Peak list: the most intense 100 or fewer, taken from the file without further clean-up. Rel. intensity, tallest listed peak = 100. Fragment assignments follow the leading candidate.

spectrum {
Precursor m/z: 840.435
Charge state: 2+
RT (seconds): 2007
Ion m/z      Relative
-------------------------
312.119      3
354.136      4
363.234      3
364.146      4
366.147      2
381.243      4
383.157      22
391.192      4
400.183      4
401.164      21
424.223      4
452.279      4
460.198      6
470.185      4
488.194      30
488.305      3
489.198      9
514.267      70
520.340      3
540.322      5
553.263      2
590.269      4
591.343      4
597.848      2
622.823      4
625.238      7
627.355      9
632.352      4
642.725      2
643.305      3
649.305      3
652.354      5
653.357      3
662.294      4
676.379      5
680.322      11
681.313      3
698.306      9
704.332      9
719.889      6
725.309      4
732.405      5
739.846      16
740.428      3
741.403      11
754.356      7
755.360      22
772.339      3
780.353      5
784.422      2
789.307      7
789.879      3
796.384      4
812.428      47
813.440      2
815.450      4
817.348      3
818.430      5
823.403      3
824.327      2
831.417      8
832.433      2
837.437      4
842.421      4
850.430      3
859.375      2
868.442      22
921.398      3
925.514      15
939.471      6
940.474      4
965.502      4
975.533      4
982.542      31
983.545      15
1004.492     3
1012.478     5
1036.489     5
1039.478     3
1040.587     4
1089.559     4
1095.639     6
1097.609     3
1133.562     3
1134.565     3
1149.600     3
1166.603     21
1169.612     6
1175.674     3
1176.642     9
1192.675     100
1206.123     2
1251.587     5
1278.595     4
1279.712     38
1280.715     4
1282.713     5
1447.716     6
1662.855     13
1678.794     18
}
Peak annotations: 312.119 (b3-H2O+) | 383.157 (b4-H2O+) | 401.164 (b4+) | 470.185 (b5-H2O+) | 488.194 (b5+) | 489.198 (b5+ isotope) | 514.267 (y4+) | 627.355 (y5+) | 680.322 (b7-H2O+) | 741.403 (y6+) | 755.360 (b8+) | 812.428 (y7+) | 831.417 (precursor-H2O++) | 850.430 (b9-H2O+) | 868.442 (b9+) | 925.514 (y8+) | 939.471 (b10+) | 940.474 (b10+ isotope) | 965.502 (y9-NH3+) | 982.542 (y9+) | 983.545 (y9+ isotope) | 1036.489 (b11-NH3+) | 1095.639 (y10+) | 1149.600 (b12-NH3+) | 1166.603 (b12+) | 1175.674 (y11-NH3+) | 1192.675 (y11+) | 1279.712 (y12+) | 1280.715 (y12+ isotope)
Putative peptide: (+42.01)-AESASPIGIANLPNQR (prob. 99%)
Mods: acetylation on the N-terminus | Intensity explained: 63% | Backbone bonds with an ion: 9 of 15 | Protein: Septin-type G domain-containing protein (PDIGIT_LOCUS3028, A0A9W4U7V6) | Residues: 2-17 | Order not shown by the fragments: A1-A4, P13-R16

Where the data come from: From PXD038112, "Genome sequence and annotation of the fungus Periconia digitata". Biological source: Periconia digitata. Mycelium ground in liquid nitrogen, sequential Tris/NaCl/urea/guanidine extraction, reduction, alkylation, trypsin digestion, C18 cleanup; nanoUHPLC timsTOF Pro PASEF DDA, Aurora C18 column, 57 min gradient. Conditions of this sample: strain: Y3 (CNCM I-4278); material: mycelium. Digested with trypsin. The mass spectrometer used for acquisition was timsTOF Pro.